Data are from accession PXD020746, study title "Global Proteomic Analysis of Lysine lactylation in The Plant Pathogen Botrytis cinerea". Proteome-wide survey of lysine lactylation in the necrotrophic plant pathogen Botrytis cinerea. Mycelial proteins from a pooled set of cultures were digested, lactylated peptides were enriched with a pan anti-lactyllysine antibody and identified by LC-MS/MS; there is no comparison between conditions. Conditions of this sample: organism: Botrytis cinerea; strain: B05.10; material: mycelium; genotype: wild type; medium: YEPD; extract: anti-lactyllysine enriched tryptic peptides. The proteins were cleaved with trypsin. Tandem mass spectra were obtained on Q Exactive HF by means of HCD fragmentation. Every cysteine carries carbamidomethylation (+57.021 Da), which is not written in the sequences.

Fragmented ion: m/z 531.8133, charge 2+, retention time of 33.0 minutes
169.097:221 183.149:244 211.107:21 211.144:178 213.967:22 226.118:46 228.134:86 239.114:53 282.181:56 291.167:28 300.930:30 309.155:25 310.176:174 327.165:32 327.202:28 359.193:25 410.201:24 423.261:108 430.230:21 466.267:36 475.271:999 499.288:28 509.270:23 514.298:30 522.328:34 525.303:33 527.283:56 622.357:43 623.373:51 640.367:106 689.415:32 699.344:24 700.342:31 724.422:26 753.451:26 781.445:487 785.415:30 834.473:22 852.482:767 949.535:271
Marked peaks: [(169.097, "internal-PA"), (183.149, "a2"), (211.144, "b2"), (226.118, "internal-PAG"), (282.181, "b3"), (310.176, "y2"), (327.165, "internal-PAGT"), (359.193, "internal-GTTV"), (423.261, "y3"), (466.267, "y9-H2O(2+)"), (475.271, "y9(2+)"), (522.328, "y4"), (527.283, "internal-PAGTTV"), (622.357, "b7-H2O"), (623.373, "y5"), (640.367, "b7"), (724.422, "y6"), (753.451, "b8"), (781.445, "y7"), (834.473, "y8-H2O"), (852.482, "y8"), (949.535, "y9")]
Best candidate: LPAGTTVLYK, probability 99%
Formula: C50H83N11O14 | Calculated mass: 1061.6121 Da | Share of listed intensity explained: 88% | Backbone bonds with an ion: 8 of 9 | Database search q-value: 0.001 | Neutral mass: 1061.612 Da | Termini: one end was not made by the enzyme | Order not fixed by the main ion series: Y9-K10